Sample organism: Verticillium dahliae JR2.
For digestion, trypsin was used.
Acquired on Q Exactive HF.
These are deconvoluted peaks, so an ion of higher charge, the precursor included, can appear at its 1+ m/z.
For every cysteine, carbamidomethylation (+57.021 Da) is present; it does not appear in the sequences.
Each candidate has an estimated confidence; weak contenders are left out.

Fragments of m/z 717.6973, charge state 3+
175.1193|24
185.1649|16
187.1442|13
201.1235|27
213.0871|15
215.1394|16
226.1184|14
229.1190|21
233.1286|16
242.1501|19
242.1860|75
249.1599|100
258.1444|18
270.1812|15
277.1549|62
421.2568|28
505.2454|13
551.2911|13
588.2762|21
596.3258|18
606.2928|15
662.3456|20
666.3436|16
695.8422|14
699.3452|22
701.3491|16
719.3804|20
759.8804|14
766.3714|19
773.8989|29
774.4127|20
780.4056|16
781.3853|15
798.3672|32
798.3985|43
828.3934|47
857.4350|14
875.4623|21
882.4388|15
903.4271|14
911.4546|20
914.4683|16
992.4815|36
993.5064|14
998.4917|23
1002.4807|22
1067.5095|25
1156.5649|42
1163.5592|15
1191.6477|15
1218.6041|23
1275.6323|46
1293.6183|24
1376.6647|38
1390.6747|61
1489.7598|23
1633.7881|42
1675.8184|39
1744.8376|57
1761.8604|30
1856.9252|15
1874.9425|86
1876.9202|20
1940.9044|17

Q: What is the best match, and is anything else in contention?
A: YLLQDKPHGTGIEYDFVR, probability 99%

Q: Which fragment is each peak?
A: 249.16 a2, 1874.94 y16, 277.15 b2, 1390.67 y12, 1744.84 y15-NH3, 828.39 y6, 1156.56 y10, 1633.79 y14, 1761.86 y15, 421.26 y3, 175.12 y1, 1293.62 y11, 998.49 y8, 699.35 y5, 242.15 internal LQ, 1856.93 y16-H2O, 759.88 y13^2, 695.84 y12^2

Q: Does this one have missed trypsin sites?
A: None.